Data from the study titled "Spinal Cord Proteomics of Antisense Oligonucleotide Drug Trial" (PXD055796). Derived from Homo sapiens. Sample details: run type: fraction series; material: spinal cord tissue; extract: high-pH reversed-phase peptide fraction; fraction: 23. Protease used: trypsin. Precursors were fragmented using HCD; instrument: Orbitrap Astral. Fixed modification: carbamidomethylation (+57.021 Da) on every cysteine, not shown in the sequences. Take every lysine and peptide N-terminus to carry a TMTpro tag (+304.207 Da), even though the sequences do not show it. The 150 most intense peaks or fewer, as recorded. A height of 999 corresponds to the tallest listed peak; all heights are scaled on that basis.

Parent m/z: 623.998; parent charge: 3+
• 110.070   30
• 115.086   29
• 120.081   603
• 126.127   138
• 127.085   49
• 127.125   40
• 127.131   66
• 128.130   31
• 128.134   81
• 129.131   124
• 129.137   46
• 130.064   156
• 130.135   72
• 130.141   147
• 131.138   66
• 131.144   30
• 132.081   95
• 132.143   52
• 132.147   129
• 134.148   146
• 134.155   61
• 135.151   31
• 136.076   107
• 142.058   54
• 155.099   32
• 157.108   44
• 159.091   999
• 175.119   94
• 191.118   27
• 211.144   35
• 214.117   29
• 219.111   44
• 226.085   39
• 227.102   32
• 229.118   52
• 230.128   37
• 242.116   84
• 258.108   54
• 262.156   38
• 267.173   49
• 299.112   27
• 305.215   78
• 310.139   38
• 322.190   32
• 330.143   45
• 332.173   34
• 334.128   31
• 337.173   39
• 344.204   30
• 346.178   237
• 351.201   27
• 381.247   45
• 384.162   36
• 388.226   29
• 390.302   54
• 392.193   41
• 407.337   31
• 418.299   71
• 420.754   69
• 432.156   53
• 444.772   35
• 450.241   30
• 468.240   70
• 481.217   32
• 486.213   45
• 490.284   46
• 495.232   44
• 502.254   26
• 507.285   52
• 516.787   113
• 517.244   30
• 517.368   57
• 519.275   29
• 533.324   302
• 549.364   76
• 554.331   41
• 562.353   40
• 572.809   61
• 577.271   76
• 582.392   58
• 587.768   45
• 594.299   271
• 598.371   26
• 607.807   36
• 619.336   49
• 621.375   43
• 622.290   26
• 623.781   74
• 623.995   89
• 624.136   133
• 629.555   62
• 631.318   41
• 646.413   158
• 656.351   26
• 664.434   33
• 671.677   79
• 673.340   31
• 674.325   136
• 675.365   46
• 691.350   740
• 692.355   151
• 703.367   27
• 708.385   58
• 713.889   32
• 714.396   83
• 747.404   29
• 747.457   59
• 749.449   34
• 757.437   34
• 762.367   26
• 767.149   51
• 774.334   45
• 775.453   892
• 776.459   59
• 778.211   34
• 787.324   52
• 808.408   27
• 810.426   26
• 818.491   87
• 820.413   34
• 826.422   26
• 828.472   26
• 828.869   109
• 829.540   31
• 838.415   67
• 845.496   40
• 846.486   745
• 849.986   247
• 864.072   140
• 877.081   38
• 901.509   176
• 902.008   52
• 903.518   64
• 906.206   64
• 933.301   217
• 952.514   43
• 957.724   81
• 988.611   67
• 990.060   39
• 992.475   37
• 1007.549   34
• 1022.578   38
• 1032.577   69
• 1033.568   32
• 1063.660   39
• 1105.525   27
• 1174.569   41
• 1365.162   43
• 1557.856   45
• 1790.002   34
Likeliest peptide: LDLEAWFPGSGAFR (confidence 0.99)
Elemental formula: C82[13C]7H129N19[15N]2O23
Calculated mass: 1868.9746 Da
Bond coverage: 11 of 13
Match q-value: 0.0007
Organism: Homo sapiens
Order not shown by the fragments: G9-S10, G11-A12
Assignments: 175.119 (y1), 322.190 (y2), 450.241 (y4), 594.299 (y6), 691.350 (y7), 346.178 (y7++), 838.415 (y8), 418.299 (b1), 533.324 (b2), 646.413 (b3), 775.453 (b4), 846.486 (b5), 1032.577 (b6), 157.108 (y1-H2O), 519.275 (y5-H2O), 577.271 (y6-NH3), 673.340 (y7-H2O), 674.325 (y7-NH3), 337.173 (y7-H2O++), 820.413 (y8-H2O), 757.437 (b4-H2O), 828.472 (b5-H2O), 390.302 (a1), 747.457 (a4), 818.491 (a5), 623.995 (precursor+++), 191.118 (int AF-CO), 219.111 (int AF), 229.118 (int DL), 242.116 (int PGS), 120.081 (immonium F), 159.091 (immonium W), 305.215 (tag ion), 126.127 (reporter), 127.125 (reporter), 127.131 (reporter), 128.130 (reporter), 128.134 (reporter), 129.131 (reporter), 129.137 (reporter), 130.135 (reporter), 130.141 (reporter), 131.138 (reporter), 131.144 (reporter), 132.143 (reporter), 132.147 (reporter), 134.148 (reporter), 134.155 (reporter), 135.151 (reporter), 692.355 (y7 isotope), 776.459 (b4 isotope)